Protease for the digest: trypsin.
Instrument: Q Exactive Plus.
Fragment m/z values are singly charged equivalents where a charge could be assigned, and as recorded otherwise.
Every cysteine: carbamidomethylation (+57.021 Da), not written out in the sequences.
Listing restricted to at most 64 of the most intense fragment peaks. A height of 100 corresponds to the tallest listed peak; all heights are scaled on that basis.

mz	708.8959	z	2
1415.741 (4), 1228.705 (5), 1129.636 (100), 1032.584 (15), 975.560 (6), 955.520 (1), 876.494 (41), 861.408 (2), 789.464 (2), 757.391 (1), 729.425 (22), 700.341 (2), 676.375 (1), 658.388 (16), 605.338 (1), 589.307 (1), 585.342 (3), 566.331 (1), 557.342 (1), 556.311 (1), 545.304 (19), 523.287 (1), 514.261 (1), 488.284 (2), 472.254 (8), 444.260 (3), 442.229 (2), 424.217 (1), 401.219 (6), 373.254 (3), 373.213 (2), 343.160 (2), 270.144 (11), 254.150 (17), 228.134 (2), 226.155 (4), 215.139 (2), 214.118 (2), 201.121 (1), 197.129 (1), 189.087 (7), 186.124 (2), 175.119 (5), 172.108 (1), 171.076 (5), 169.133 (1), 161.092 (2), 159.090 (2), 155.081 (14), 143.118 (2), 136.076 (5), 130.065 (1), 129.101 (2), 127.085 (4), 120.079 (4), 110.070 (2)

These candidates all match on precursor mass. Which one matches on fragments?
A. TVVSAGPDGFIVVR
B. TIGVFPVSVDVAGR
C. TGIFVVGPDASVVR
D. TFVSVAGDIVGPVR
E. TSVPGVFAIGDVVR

Best fit: E
Matching b and y ions: 3 for A, 2 for B, 2 for C, 2 for D and 13 for E.

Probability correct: 0.99
Interpreted peaks:
Imm-F	120.079
internal-PG-CO	127.085
internal-PG	155.081
a2	161.092
internal-VP-CO	169.133
b2-H2O	171.076
y1	175.119
b2	189.087
internal-VP	197.129
internal-VPG	254.150
b3-H2O	270.144
y3	373.254
internal-PGVF	401.219
b5-H2O	424.217
b5	442.229
internal-PGVFA	472.254
y4	488.284
b6-H2O	523.287
y5	545.304
y11-H2O++	556.311
internal-PGVFAI	585.342
y6	658.388
y7	729.425
y8	876.494
y9	975.560
y10	1032.584
y11	1129.636
y12	1228.705